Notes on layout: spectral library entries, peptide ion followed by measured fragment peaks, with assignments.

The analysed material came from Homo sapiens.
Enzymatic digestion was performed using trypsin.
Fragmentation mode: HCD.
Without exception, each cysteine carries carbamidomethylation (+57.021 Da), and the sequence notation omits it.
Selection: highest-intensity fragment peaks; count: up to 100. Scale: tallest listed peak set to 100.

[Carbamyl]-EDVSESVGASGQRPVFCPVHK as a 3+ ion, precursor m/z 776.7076
peak 173.056 35.3 "b1" | peak 173.069 1.7
peak 175.120 3.6 | peak 187.108 8.5 "internal-VS"
peak 206.988 2.1 | peak 208.761 1.6
peak 216.098 2.3 "internal-GAS" | peak 226.156 1.6
peak 243.134 2.9 | peak 243.918 1.7
peak 244.166 3.1 | peak 245.077 4.3
peak 258.145 2.7 | peak 266.162 2.8 "y2-H2O"
peak 276.157 8.6 | peak 284.173 9.7 "y2"
peak 288.082 51.3 "b2" | peak 288.112 2.1
peak 299.142 2.8 | peak 359.156 30.0 "a3"
peak 369.139 1.9 "b3-H2O" | peak 382.828 1.8
peak 387.151 50.1 "b3" | peak 387.198 2.5
peak 388.191 15.1 | peak 389.242 7.1
peak 413.169 2.3 | peak 456.172 13.1 "b4-H2O"
peak 473.276 2.5 | peak 474.182 15.7 "b4"
peak 480.293 3.2 "y4" | peak 501.268 12.1
peak 577.472 2.2 | peak 585.219 7.7 "b5-H2O"
peak 596.342 15.5 | peak 600.318 2.1
peak 630.311 3.0 | peak 640.322 4.3 "y5"
peak 645.345 2.4 | peak 646.346 2.7
peak 657.643 3.4 | peak 660.781 13.5
peak 662.856 10.5 "y11++" | peak 672.251 9.2 "b6-H2O"
peak 674.355 2.4 | peak 679.326 2.3
peak 688.657 2.6 | peak 697.337 2.7
peak 697.850 3.1 "y12-NH3++" | peak 700.661 2.6
peak 702.354 2.6 | peak 702.844 2.8
peak 706.363 17.7 "y12++" | peak 733.371 3.1 "y13-NH3++"
peak 741.893 9.5 "y13++" | peak 742.391 11.8 "y13++ iso1"
peak 745.352 7.9 | peak 759.350 20.1
peak 762.388 9.7 | peak 767.847 4.1
peak 768.870 2.9 | peak 769.358 3.2
peak 770.396 76.1 "y14++" | peak 770.524 3.3
peak 771.015 5.1 | peak 773.192 2.8
peak 793.412 8.5 | peak 794.416 9.3
peak 819.928 22.9 "y15++" | peak 846.356 2.5 "b8"
peak 863.447 47.7 "y16++" | peak 898.933 3.5
peak 907.443 2.5 | peak 918.965 3.7 "y17-H2O++"
peak 927.966 22.2 "y17++" | peak 928.463 29.2 "y17++ iso1"
peak 953.467 2.7 | peak 962.488 11.3 "y18-H2O++"
peak 962.967 12.5 "y18-NH3++" | peak 971.484 100.0 "y18++"
peak 983.516 3.0 "y8" | peak 1020.495 2.6
peak 1021.025 7.3 "y19++" | peak 1021.521 16.9 "y19++ iso1"
peak 1044.510 7.1 | peak 1078.534 22.8 "y20++"
peak 1080.051 3.9 | peak 1184.528 2.6
peak 1660.846 2.2 | peak 2239.177 2.1
How sure: 99%

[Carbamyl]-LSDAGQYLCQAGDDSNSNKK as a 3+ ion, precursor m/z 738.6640
peak 155.081 6.4 | peak 157.061 7.3
peak 157.097 82.3 "b1" | peak 159.076 10.3
peak 159.090 6.5 | peak 169.060 6.4
peak 171.112 6.7 | peak 173.128 17.7
peak 175.119 31.4 | peak 178.064 8.6
peak 183.113 6.6 | peak 183.149 21.8
peak 186.087 40.9 | peak 187.072 7.7
peak 200.139 6.6 | peak 201.123 10.1
peak 202.083 6.8 | peak 203.066 10.4
peak 211.143 19.8 | peak 212.103 6.4
peak 226.118 19.3 "b2-H2O" | peak 229.093 8.3
peak 234.434 9.9 | peak 244.092 9.0 "internal-DAG"
peak 244.128 17.4 "b2" | peak 244.167 5.9
peak 249.160 6.1 | peak 257.124 23.1 "internal-AGQ"
peak 261.156 24.4 | peak 274.102 16.8 "internal-SDA"
peak 275.207 7.6 "y2" | peak 276.170 5.8
peak 282.180 25.5 | peak 289.097 23.5
peak 298.140 22.7 | peak 313.113 8.6
peak 314.181 6.9 | peak 316.151 16.8
peak 331.125 6.0 "internal-SDAG" | peak 331.234 5.4
peak 339.239 8.4 | peak 341.146 20.6 "b3-H2O"
peak 349.151 34.5 "internal-GQY" | peak 359.156 21.3 "b3"
peak 367.231 6.9 | peak 387.188 5.3
peak 389.253 5.9 "y3" | peak 425.224 5.8
peak 428.286 99.8 | peak 430.193 6.9 "b4"
peak 452.281 5.6 | peak 454.267 26.9
peak 471.292 100.0 | peak 476.283 17.1 "y4"
peak 516.245 6.1 | peak 523.359 5.5
peak 533.274 8.0 | peak 553.343 7.2
peak 560.194 5.7 | peak 622.252 8.7
peak 653.777 5.8 "y12-NH3++" | peak 662.282 18.3 "y12++"
peak 674.363 36.4 | peak 675.365 39.6
peak 677.361 43.4 "y6" | peak 685.464 7.3
peak 695.394 25.1 | peak 696.393 25.5
peak 697.461 20.9 | peak 717.319 6.7
peak 718.828 16.9 "y13++" | peak 740.340 5.5
peak 740.460 6.3 | peak 763.445 28.8
peak 775.380 6.5 | peak 792.385 32.7 "y7"
peak 800.359 16.3 "y14++" | peak 892.899 6.2 "y16++"
peak 893.399 7.8 "y16++ iso1" | peak 907.408 9.0 "y8"
peak 908.400 5.7 | peak 914.538 6.0
peak 928.418 7.4 "y17++" | peak 947.403 7.8 "y9-NH3"
peak 964.434 69.3 "y9" | peak 979.467 5.9
peak 985.571 7.8 | peak 1029.435 6.7 "y19++"
peak 1035.470 63.0 "y10" | peak 1099.652 6.0
peak 1145.507 5.6 "y11-H2O" | peak 1146.503 40.3 "y11-NH3"
peak 1163.529 23.3 "y11" | peak 1306.532 10.2 "y12-NH3"
peak 1315.750 7.0 | peak 1323.558 53.2 "y12"
peak 1436.644 29.6 "y13" | peak 1525.875 7.4
peak 1599.705 5.5 "y14" | peak 1842.017 5.6
How sure: 99%

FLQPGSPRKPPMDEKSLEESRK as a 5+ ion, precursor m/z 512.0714
peak 101.071 9.7 "imm(Q)" | peak 102.055 11.5 "imm(E)"
peak 104.053 10.6 "imm(M)" | peak 110.071 19.8
peak 120.081 100.0 "imm(F)" | peak 129.102 21.3 "y1-H2O"
peak 130.050 5.4 | peak 130.087 7.4 "y1-NH3"
peak 131.118 6.8 | peak 136.076 27.6
peak 147.113 15.4 "y1" | peak 148.060 8.8
peak 156.077 21.2 | peak 159.113 8.8
peak 171.150 4.1 | peak 173.129 6.5
peak 192.102 4.7 | peak 215.139 17.1
peak 218.151 4.1 | peak 223.106 6.8
peak 225.098 4.3 | peak 233.096 5.5
peak 233.165 39.7 "a2" | peak 237.124 6.2
peak 240.134 4.1 | peak 242.150 7.8
peak 243.133 11.4 | peak 251.102 13.2
peak 251.148 4.5 | peak 253.093 27.2
peak 259.093 4.6 | peak 261.090 5.8
peak 261.159 5.6 "b2" | peak 263.141 9.1
peak 265.119 6.6 | peak 269.161 6.2
peak 352.160 11.7 | peak 364.187 7.2
peak 390.246 5.0 "y3" | peak 424.728 5.7 "y7++"
peak 455.248 4.1 | peak 456.638 5.5
peak 503.763 9.3 | peak 504.252 6.3
peak 515.924 5.4 "y13+++" | peak 519.289 7.5 "y4"
peak 532.275 4.2 | peak 538.282 6.6
peak 538.525 11.3 | peak 538.769 7.3
peak 542.784 27.2 | peak 543.034 32.5
peak 543.285 32.6 "b5" | peak 553.295 6.4 "y9++"
peak 566.043 9.0 | peak 566.287 7.5
peak 570.297 24.9 "b15+++" | peak 570.544 55.9
peak 570.794 73.6 | peak 587.293 4.9
peak 587.788 10.1 | peak 588.300 6.9
peak 628.315 6.9 | peak 630.813 8.0
peak 638.312 4.1 | peak 643.001 4.7 "y16+++"
peak 648.330 15.7 "y5" | peak 652.321 6.1
peak 660.820 4.4 | peak 661.332 4.2
peak 670.351 9.6 | peak 673.362 8.5
peak 680.674 5.3 | peak 691.021 4.6 "y18+++"
peak 691.363 7.5 | peak 716.359 4.5
peak 723.375 15.8 "y19+++" | peak 723.710 29.5 "y19+++ iso1"
peak 725.356 7.0 | peak 734.399 4.6
peak 740.343 7.2 | peak 742.358 5.9
peak 743.358 8.0 | peak 744.368 10.1
peak 756.364 5.4 | peak 759.426 14.5
peak 761.053 4.5 | peak 761.408 6.5 "y6"
peak 762.396 4.5 | peak 763.367 8.0
peak 771.396 11.1 | peak 772.426 12.6
peak 773.412 5.0 | peak 825.339 4.2
peak 848.446 13.3 "y7" | peak 860.466 4.5
peak 869.449 5.4 | peak 875.402 4.2
peak 878.389 8.4 | peak 902.440 4.2
How sure: 99%